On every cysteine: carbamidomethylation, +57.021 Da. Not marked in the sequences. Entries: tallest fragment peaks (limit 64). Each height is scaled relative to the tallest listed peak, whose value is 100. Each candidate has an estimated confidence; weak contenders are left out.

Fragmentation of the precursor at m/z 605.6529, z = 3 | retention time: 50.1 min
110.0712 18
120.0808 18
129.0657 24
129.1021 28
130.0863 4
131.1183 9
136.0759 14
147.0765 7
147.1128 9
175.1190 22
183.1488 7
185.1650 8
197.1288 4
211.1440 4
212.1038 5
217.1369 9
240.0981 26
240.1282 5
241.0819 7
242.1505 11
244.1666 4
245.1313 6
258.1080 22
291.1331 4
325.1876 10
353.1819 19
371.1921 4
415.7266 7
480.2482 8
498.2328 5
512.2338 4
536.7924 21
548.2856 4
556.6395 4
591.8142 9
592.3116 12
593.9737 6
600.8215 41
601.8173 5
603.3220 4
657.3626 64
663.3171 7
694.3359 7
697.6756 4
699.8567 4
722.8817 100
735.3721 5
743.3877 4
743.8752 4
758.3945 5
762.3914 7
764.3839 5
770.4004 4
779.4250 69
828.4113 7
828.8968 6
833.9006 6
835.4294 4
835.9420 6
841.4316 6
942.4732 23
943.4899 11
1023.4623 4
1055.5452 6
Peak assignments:
y1 175.1190
y6^2 415.7266
y7^2 480.2482
y8^2 536.7924
y9^2 600.8215
y10^2 657.3626
y11^2 722.8817
y12^2 779.4250
b2 258.1080
b3 371.1921
b11^2 699.8567
y7-17 942.4732
y8-17 1055.5452
y9-18^2 591.8142
y9-17^2 592.3116
b2-18 240.0981
b2-17 241.0819
b3-18 353.1819
internal-IM-28 217.1369
internal-QI 242.1505
internal-IM 245.1313
Possible peptides:
1. EQIMLQIEQERLER (99%)
Formula: C76H131N23O26S
Calculated monoisotopic mass: 1813.9356 Da
Precursor error: +0.7 ppm
Bond coverage: 9 of 13
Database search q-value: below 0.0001

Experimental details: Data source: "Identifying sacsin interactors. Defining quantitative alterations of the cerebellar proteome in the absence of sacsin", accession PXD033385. The study covers Homo sapiens and Mus musculus. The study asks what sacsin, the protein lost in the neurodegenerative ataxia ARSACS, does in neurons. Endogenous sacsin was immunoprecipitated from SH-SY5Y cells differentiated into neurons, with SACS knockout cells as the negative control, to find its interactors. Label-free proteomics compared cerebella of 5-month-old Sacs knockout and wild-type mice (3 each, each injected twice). Experimental condition: strain: C57BL/6; material: cerebellum; genotype: wild type; extract: whole tissue lysate (8 M urea); method: Orbitrap Exploris 480. Digestion of the proteins employed trypsin. Precursor fragmentation: HCD.